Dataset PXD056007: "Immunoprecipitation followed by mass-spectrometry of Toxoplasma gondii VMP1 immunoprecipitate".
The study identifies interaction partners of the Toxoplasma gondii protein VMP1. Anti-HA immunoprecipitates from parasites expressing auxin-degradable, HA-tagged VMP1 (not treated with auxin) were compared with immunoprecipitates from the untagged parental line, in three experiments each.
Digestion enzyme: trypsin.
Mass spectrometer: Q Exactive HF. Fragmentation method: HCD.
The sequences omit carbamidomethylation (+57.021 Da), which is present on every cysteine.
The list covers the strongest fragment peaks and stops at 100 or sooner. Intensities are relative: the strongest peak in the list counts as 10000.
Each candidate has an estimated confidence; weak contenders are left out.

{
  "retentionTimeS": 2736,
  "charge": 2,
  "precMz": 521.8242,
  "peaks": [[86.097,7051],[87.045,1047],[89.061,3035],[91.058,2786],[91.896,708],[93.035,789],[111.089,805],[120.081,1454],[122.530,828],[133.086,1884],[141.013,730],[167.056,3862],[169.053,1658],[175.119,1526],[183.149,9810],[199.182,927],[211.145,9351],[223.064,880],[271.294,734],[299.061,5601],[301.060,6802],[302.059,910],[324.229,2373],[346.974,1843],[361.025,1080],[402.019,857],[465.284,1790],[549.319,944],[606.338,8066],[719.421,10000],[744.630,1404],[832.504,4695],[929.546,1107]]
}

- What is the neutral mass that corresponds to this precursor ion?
  1041.634 Da [(m/z − 1.00728) × 2].

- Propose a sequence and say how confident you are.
  LPLLGGGIFR (99%)

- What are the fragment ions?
  86.10 (Imm-L/I); 120.08 (Imm-F); 175.12 (y1); 183.15 (a2); 211.15 (b2); 324.23 (b3); 465.28 (y9^2+); 549.32 (y5); 606.34 (y6); 719.42 (y7); 832.50 (y8)

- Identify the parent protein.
  Mitochondrial association factor 1 form b1 (MAF1b1, A0A140H546), residues 381 to 390 (not unique: other genes encoding it, 1).

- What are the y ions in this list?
  y1, y5, y6, y7, y8 and y9.

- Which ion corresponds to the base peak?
  For m/z 719.421, the assignment is y7: the last 7 residues (LGGGIFR), charge 1+.

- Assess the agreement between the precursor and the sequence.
  m/z (calc) = 521.8240; error = +0.3 ppm.